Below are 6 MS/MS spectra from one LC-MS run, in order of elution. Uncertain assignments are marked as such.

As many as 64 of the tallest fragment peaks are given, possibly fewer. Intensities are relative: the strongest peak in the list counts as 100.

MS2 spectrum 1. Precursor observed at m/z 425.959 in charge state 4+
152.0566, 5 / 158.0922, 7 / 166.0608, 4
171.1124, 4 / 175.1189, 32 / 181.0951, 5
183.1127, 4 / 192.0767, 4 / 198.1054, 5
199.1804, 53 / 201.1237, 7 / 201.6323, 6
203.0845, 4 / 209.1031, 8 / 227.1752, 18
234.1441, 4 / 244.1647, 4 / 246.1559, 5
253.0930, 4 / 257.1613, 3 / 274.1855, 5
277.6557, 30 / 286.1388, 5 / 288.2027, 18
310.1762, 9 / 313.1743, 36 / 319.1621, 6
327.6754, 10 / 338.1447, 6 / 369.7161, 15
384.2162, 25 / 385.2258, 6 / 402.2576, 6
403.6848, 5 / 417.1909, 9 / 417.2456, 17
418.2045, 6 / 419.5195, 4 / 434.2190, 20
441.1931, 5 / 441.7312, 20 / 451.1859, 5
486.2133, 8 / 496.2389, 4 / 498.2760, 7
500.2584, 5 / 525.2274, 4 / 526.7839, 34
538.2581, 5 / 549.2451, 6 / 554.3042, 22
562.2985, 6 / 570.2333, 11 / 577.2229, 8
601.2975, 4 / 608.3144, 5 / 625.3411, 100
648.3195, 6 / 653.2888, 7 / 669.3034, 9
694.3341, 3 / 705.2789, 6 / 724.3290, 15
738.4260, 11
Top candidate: KGAC[+57.0215]C[+57.0215]AGIDIHDARR via the M+1 peak (0.99)
Molecular formula: C67H114N26O22S2
Neutral mass: 1699.807 Da (M+1 peak)
Ion assignments:
152.0566, 5 = ? / 158.0922, 7 = y1-NH3 / 166.0608, 4 = ?
171.1124, 4 = ? / 175.1189, 32 = y1 / 181.0951, 5 = ?
183.1127, 4 = ? / 192.0767, 4 = ? / 198.1054, 5 = ?
199.1804, 53 = ? / 201.1237, 7 = ? / 201.6323, 6 = y3(2+)
203.0845, 4 = ? / 209.1031, 8 = ? / 227.1752, 18 = ?
234.1441, 4 = ? / 244.1647, 4 = ? / 246.1559, 5 = ?
253.0930, 4 = ? / 257.1613, 3 = b3 / 274.1855, 5 = ?
277.6557, 30 = ? / 286.1388, 5 = GID internal / 288.2027, 18 = ?
310.1762, 9 = ? / 313.1743, 36 = ? / 319.1621, 6 = y5-NH3(2+)
327.6754, 10 = y5(2+) / 338.1447, 6 = ? / 369.7161, 15 = ?
384.2162, 25 = y6(2+) / 385.2258, 6 = ? / 402.2576, 6 = y3
403.6848, 5 = ? / 417.1909, 9 = b4 / 417.2456, 17 = ?
418.2045, 6 = ? / 419.5195, 4 = ? / 434.2190, 20 = ?
441.1931, 5 = ? / 441.7312, 20 = y7(2+) / 451.1859, 5 = ?
486.2133, 8 = ? / 496.2389, 4 = ? / 498.2760, 7 = y8(2+)
500.2584, 5 = y4-NH3 / 525.2274, 4 = ? / 526.7839, 34 = y9(2+)
538.2581, 5 = ? / 549.2451, 6 = ? / 554.3042, 22 = ?
562.2985, 6 = y10(2+) / 570.2333, 11 = ? / 577.2229, 8 = b5
601.2975, 4 = ? / 608.3144, 5 = ? / 625.3411, 100 = ?
648.3195, 6 = ? / 653.2888, 7 = ? / 669.3034, 9 = ?
694.3341, 3 = ? / 705.2789, 6 = b7 / 724.3290, 15 = ?
738.4260, 11 = ?

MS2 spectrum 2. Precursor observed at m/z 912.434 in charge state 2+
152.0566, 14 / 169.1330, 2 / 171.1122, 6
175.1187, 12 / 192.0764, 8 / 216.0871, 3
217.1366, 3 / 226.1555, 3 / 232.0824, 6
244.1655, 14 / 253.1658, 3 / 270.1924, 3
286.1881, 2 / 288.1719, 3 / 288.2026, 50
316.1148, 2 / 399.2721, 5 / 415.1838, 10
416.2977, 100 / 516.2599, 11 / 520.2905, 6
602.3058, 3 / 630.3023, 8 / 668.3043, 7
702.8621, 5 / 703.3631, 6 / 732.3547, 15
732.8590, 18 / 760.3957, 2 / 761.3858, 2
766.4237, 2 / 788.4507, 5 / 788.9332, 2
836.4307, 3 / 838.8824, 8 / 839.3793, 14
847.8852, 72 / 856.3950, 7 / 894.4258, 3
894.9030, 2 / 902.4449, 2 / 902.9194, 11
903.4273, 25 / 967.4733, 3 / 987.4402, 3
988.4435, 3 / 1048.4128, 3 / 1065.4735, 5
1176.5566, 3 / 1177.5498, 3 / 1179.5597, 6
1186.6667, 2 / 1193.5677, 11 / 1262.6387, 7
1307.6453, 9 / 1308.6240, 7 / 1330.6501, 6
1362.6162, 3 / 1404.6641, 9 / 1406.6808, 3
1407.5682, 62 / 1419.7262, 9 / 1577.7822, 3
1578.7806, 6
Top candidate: LMDRNPEMSMSDLRK via the M+1 peak (0.99)
Molecular formula: C73H127N23O25S3
Neutral mass: 1822.853 Da (M+1 peak)
Ion assignments:
152.0566, 14 = ? / 169.1330, 2 = ? / 171.1122, 6 = ?
175.1187, 12 = ? / 192.0764, 8 = ? / 216.0871, 3 = ?
217.1366, 3 = a2 / 226.1555, 3 = ? / 232.0824, 6 = ?
244.1655, 14 = ? / 253.1658, 3 = ? / 270.1924, 3 = LR internal
286.1881, 2 = y2-NH3 / 288.1719, 3 = ? / 288.2026, 50 = ?
316.1148, 2 = ? / 399.2721, 5 = y3-NH3 / 415.1838, 10 = ?
416.2977, 100 = y3 / 516.2599, 11 = b4 / 520.2905, 6 = ?
602.3058, 3 = a5 / 630.3023, 8 = b5 / 668.3043, 7 = ?
702.8621, 5 = ? / 703.3631, 6 = ? / 732.3547, 15 = y12(2+)
732.8590, 18 = y12(2+) M+1 / 760.3957, 2 = ? / 761.3858, 2 = ?
766.4237, 2 = ? / 788.4507, 5 = ? / 788.9332, 2 = ?
836.4307, 3 = y7 / 838.8824, 8 = b14(2+) / 839.3793, 14 = b7-NH3
847.8852, 72 = ? / 856.3950, 7 = b7 / 894.4258, 3 = ?
894.9030, 2 = ? / 902.4449, 2 = ? / 902.9194, 11 = ?
903.4273, 25 = prec-NH3(2+) / 967.4733, 3 = y8 / 987.4402, 3 = b8
988.4435, 3 = b8 M+1 / 1048.4128, 3 = ? / 1065.4735, 5 = ?
1176.5566, 3 = ? / 1177.5498, 3 = ? / 1179.5597, 6 = ?
1186.6667, 2 = ? / 1193.5677, 11 = y10 / 1262.6387, 7 = ?
1307.6453, 9 = ? / 1308.6240, 7 = ? / 1330.6501, 6 = ?
1362.6162, 3 = ? / 1404.6641, 9 = ? / 1406.6808, 3 = ?
1407.5682, 62 = b12 / 1419.7262, 9 = ? / 1577.7822, 3 = ?
1578.7806, 6 = ?

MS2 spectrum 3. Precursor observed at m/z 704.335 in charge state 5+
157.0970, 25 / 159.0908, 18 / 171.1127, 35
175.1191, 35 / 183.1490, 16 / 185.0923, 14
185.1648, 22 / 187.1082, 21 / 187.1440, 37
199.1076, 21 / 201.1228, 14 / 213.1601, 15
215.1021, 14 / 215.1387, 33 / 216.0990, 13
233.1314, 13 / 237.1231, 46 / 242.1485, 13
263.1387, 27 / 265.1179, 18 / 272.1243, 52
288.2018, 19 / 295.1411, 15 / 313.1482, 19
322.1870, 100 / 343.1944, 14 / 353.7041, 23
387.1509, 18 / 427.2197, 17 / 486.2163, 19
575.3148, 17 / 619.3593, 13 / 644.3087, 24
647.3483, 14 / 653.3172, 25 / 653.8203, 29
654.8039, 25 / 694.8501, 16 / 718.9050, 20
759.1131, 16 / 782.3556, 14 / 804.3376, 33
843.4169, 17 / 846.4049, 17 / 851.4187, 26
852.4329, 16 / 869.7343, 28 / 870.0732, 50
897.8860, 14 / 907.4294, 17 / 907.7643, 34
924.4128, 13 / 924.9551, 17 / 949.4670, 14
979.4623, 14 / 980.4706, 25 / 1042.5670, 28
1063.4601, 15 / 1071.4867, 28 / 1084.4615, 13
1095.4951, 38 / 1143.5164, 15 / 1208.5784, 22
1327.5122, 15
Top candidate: VGDVDPSQIGGLTHPLHGAEGGN[+0.9840]GEWDDIRDFR (0.80); alternatively other (0.20)
Neutral mass: 3516.639 Da
Ion assignments:
157.0970, 25 = b2 / 159.0908, 18 = immonium W / 171.1127, 35 = ?
175.1191, 35 = y1 / 183.1490, 16 = ? / 185.0923, 14 = ?
185.1648, 22 = ? / 187.1082, 21 = ? / 187.1440, 37 = ?
199.1076, 21 = ? / 201.1228, 14 = ? / 213.1601, 15 = ?
215.1021, 14 = ? / 215.1387, 33 = ? / 216.0990, 13 = ?
233.1314, 13 = ? / 237.1231, 46 = ? / 242.1485, 13 = ?
263.1387, 27 = ? / 265.1179, 18 = ? / 272.1243, 52 = b3
288.2018, 19 = ? / 295.1411, 15 = PSQ-H2O internal / 313.1482, 19 = PSQ internal
322.1870, 100 = y2 / 343.1944, 14 = ? / 353.7041, 23 = y5(2+)
387.1509, 18 = GDVD internal / 427.2197, 17 = ? / 486.2163, 19 = b5
575.3148, 17 = ? / 619.3593, 13 = ? / 644.3087, 24 = ?
647.3483, 14 = ? / 653.3172, 25 = ? / 653.8203, 29 = ?
654.8039, 25 = y10(2+) / 694.8501, 16 = ? / 718.9050, 20 = ?
759.1131, 16 = ? / 782.3556, 14 = ? / 804.3376, 33 = ?
843.4169, 17 = ? / 846.4049, 17 = ? / 851.4187, 26 = ?
852.4329, 16 = ? / 869.7343, 28 = y24(3+) / 870.0732, 50 = y24(3+) M+1
897.8860, 14 = y16(2+) / 907.4294, 17 = y25(3+) / 907.7643, 34 = y25(3+) M+1
924.4128, 13 = ? / 924.9551, 17 = ? / 949.4670, 14 = ?
979.4623, 14 = ? / 980.4706, 25 = ? / 1042.5670, 28 = ?
1063.4601, 15 = ? / 1071.4867, 28 = y19(2+) / 1084.4615, 13 = ?
1095.4951, 38 = ? / 1143.5164, 15 = ? / 1208.5784, 22 = ?
1327.5122, 15 = ?

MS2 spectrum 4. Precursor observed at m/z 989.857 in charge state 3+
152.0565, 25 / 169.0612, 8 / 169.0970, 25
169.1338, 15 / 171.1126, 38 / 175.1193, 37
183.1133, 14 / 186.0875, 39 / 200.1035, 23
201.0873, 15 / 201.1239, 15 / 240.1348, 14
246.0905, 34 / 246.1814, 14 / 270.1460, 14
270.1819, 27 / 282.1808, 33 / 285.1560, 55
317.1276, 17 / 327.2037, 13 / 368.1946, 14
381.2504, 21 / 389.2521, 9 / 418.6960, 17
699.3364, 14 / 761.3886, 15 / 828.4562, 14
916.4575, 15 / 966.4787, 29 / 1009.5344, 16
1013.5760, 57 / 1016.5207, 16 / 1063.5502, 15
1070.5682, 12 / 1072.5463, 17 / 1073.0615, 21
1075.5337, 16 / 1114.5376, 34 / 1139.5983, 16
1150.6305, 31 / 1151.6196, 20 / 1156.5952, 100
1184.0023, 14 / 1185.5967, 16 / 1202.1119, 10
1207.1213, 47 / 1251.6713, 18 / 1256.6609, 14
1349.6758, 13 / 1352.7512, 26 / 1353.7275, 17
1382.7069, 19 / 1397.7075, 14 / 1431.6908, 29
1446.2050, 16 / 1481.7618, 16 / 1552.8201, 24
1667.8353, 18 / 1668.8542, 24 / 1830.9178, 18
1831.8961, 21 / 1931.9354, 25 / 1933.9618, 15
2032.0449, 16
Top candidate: GIVGQVTPALVTYDAETTHGGSGGPVLTLR via the M+1 peak (0.98)
Molecular formula: C130H212N36O43
Neutral mass: 2966.549 Da (M+1 peak)
Ion assignments:
152.0565, 25 = ? / 169.0612, 8 = ? / 169.0970, 25 = PA internal
169.1338, 15 = ? / 171.1126, 38 = b2 / 175.1193, 37 = y1
183.1133, 14 = VT-H2O internal / 186.0875, 39 = GQ internal / 200.1035, 23 = ?
201.0873, 15 = AE internal / 201.1239, 15 = VT internal / 240.1348, 14 = ?
246.0905, 34 = ? / 246.1814, 14 = ? / 270.1460, 14 = TPA internal
270.1819, 27 = b3 / 282.1808, 33 = PAL internal / 285.1560, 55 = VGQ internal
317.1276, 17 = ? / 327.2037, 13 = b4 / 368.1946, 14 = ?
381.2504, 21 = PALV internal / 389.2521, 9 = y3 / 418.6960, 17 = ?
699.3364, 14 = ? / 761.3886, 15 = ? / 828.4562, 14 = ?
916.4575, 15 = ? / 966.4787, 29 = y19(2+) / 1009.5344, 16 = ?
1013.5760, 57 = y11 / 1016.5207, 16 = ? / 1063.5502, 15 = y21-H2O(2+)
1070.5682, 12 = ? / 1072.5463, 17 = y21(2+) / 1073.0615, 21 = ?
1075.5337, 16 = ? / 1114.5376, 34 = ? / 1139.5983, 16 = ?
1150.6305, 31 = y12 / 1151.6196, 20 = ? / 1156.5952, 100 = y23(2+)
1184.0023, 14 = ? / 1185.5967, 16 = ? / 1202.1119, 10 = ?
1207.1213, 47 = y24(2+) / 1251.6713, 18 = y13 / 1256.6609, 14 = y25(2+)
1349.6758, 13 = ? / 1352.7512, 26 = y14 / 1353.7275, 17 = ?
1382.7069, 19 = ? / 1397.7075, 14 = b14-NH3 / 1431.6908, 29 = ?
1446.2050, 16 = ? / 1481.7618, 16 = y15 / 1552.8201, 24 = y16
1667.8353, 18 = y17 / 1668.8542, 24 = ? / 1830.9178, 18 = y18
1831.8961, 21 = ? / 1931.9354, 25 = y19 / 1933.9618, 15 = ?
2032.0449, 16 = ?

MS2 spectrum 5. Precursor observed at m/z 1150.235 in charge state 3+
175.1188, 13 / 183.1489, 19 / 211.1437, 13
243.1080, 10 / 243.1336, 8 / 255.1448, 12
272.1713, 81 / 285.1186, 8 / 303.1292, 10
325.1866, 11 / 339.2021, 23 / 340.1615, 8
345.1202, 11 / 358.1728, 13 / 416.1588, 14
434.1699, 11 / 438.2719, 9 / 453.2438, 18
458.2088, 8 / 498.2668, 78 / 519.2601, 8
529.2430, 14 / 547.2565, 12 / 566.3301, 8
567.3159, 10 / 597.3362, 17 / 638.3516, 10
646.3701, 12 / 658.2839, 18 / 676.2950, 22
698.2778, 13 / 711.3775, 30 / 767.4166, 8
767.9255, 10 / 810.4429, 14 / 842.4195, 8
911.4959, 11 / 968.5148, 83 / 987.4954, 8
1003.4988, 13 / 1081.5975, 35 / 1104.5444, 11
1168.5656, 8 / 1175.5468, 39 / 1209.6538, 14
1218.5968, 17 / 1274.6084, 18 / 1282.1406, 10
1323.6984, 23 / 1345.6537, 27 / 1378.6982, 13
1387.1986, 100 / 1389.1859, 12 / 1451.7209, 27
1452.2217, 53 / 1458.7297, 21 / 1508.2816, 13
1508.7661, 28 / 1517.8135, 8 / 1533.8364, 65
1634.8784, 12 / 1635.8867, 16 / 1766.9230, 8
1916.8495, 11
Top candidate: ASGSMLEPIQVEAYGQMTPINQIGTVNVPEPR with a sodium ion in place of a proton (+21.982 Da); the site is not settled (0.90)
Neutral mass: 3447.683 Da
Ion assignments:
175.1188, 13 = y1 / 183.1489, 19 = PI-CO internal / 211.1437, 13 = PI internal
243.1080, 10 = NQ internal / 243.1336, 8 = LE internal / 255.1448, 12 = y2-NH3
272.1713, 81 = y2 / 285.1186, 8 = b4-H2O / 303.1292, 10 = b4
325.1866, 11 = PIN internal / 339.2021, 23 = PIQ internal / 340.1615, 8 = ?
345.1202, 11 = ? / 358.1728, 13 = ? / 416.1588, 14 = b5-H2O
434.1699, 11 = b5 / 438.2719, 9 = PIQV internal / 453.2438, 18 = PINQ internal
458.2088, 8 = QMTP internal / 498.2668, 78 = y4 / 519.2601, 8 = a6
529.2430, 14 = b6-H2O / 547.2565, 12 = b6 / 566.3301, 8 = PINQI internal
567.3159, 10 = ? / 597.3362, 17 = y5 / 638.3516, 10 = ?
646.3701, 12 = ? / 658.2839, 18 = b7-H2O / 676.2950, 22 = b7
698.2778, 13 = ? / 711.3775, 30 = y6 / 767.4166, 8 = y14(2+)
767.9255, 10 = ? / 810.4429, 14 = y7 / 842.4195, 8 = ?
911.4959, 11 = y8 / 968.5148, 83 = y9 / 987.4954, 8 = ?
1003.4988, 13 = ? / 1081.5975, 35 = y10 / 1104.5444, 11 = ?
1168.5656, 8 = y21(2+) / 1175.5468, 39 = ? / 1209.6538, 14 = y11
1218.5968, 17 = ? / 1274.6084, 18 = ? / 1282.1406, 10 = y23(2+)
1323.6984, 23 = y12 / 1345.6537, 27 = ? / 1378.6982, 13 = y25-NH3(2+)
1387.1986, 100 = y25(2+) / 1389.1859, 12 = ? / 1451.7209, 27 = y26(2+)
1452.2217, 53 = y26(2+) M+1 / 1458.7297, 21 = ? / 1508.2816, 13 = ?
1508.7661, 28 = ? / 1517.8135, 8 = ? / 1533.8364, 65 = y14
1634.8784, 12 = y15 / 1635.8867, 16 = y15 M+1 / 1766.9230, 8 = ?
1916.8495, 11 = ?

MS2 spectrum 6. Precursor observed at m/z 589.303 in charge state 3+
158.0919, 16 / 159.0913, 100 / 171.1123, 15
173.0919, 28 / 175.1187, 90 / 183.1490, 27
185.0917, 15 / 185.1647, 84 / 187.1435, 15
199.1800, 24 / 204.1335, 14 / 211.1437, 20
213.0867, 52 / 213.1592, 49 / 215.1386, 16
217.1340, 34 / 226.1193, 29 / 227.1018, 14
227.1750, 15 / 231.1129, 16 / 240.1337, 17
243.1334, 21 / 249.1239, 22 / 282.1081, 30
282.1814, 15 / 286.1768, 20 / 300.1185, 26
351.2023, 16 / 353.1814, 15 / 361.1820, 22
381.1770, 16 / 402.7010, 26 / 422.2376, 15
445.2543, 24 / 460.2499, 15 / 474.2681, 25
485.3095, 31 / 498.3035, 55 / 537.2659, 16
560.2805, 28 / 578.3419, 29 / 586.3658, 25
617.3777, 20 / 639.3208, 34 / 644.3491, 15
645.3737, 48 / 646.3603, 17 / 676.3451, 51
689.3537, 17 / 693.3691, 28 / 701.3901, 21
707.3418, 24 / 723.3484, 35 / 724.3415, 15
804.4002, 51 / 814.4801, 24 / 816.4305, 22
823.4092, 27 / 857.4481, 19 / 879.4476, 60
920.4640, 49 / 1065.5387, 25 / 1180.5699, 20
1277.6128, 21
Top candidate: TAIIGFDQPFCVIGER (0.99)
Molecular formula: C80H124N20O23S
Neutral mass: 1764.887 Da
Ion assignments:
158.0919, 16 = y1-NH3 / 159.0913, 100 = ? / 171.1123, 15 = ?
173.0919, 28 = b2 / 175.1187, 90 = y1 / 183.1490, 27 = ?
185.0917, 15 = ? / 185.1647, 84 = ? / 187.1435, 15 = ?
199.1800, 24 = ? / 204.1335, 14 = ? / 211.1437, 20 = ?
213.0867, 52 = ? / 213.1592, 49 = ? / 215.1386, 16 = ?
217.1340, 34 = ? / 226.1193, 29 = ? / 227.1018, 14 = ?
227.1750, 15 = ? / 231.1129, 16 = ? / 240.1337, 17 = ?
243.1334, 21 = ? / 249.1239, 22 = ? / 282.1081, 30 = ?
282.1814, 15 = ? / 286.1768, 20 = b3 / 300.1185, 26 = ?
351.2023, 16 = ? / 353.1814, 15 = ? / 361.1820, 22 = y3
381.1770, 16 = ? / 402.7010, 26 = ? / 422.2376, 15 = ?
445.2543, 24 = ? / 460.2499, 15 = ? / 474.2681, 25 = y4
485.3095, 31 = ? / 498.3035, 55 = ? / 537.2659, 16 = ?
560.2805, 28 = ? / 578.3419, 29 = ? / 586.3658, 25 = ?
617.3777, 20 = ? / 639.3208, 34 = ? / 644.3491, 15 = ?
645.3737, 48 = ? / 646.3603, 17 = ? / 676.3451, 51 = y6
689.3537, 17 = ? / 693.3691, 28 = ? / 701.3901, 21 = ?
707.3418, 24 = ? / 723.3484, 35 = ? / 724.3415, 15 = ?
804.4002, 51 = ? / 814.4801, 24 = ? / 816.4305, 22 = ?
823.4092, 27 = y7 / 857.4481, 19 = ? / 879.4476, 60 = ?
920.4640, 49 = y8 / 1065.5387, 25 = ? / 1180.5699, 20 = ?
1277.6128, 21 = ?

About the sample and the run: The study's record names Alteromonas macleodii and Ruegeria pomeroyi DSS-3. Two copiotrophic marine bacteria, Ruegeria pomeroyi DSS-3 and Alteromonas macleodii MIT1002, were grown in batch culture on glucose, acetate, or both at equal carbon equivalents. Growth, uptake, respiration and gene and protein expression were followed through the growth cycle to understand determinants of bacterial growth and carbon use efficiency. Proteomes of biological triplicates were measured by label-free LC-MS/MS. Digestion protease: trypsin. Spectra were acquired on Orbitrap Fusion.